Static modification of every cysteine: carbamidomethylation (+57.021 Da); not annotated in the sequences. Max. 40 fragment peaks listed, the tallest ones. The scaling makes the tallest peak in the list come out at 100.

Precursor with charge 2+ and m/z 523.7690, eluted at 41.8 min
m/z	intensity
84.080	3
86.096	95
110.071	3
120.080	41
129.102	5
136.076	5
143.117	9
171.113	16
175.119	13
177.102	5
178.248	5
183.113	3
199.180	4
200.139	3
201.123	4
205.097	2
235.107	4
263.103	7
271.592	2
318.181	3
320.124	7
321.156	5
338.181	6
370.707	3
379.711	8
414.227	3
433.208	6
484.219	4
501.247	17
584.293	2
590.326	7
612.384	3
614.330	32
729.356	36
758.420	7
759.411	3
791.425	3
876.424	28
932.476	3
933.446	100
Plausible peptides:
- IGFDLYYR	99%
Mods: none; Monoisotopic mass: 1045.5233 Da; Cleavages seen: 7 of 7; Residues the ladder does not order: none
Labelled peaks: imm(L/I) 86.096 | imm(F) 120.080 | imm(Y) 136.076 | a2 143.117 | b2 171.113 | y1 175.119 | int. GF-CO 177.102 | int. GF 205.097 | int. FD-CO 235.107 | int. FD 263.103 | b3 318.181 | int. GFD 320.124 | y2-NH3 321.156 | y2 338.181 | b4 433.208 | y3-NH3 484.219 | y3 501.247 | y4 614.330 | y5 729.356 | y6 876.424 | y7 933.446

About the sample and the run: The material is from Prevotella intermedia ATCC 25611 = DSM 20706. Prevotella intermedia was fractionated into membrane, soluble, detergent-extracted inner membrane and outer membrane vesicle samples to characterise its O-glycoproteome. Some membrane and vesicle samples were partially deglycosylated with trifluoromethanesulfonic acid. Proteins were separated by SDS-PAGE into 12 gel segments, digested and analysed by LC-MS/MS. Experimental condition: strain: ATCC 25611. The sample was digested using trypsin. Instrument | Orbitrap Fusion Lumos.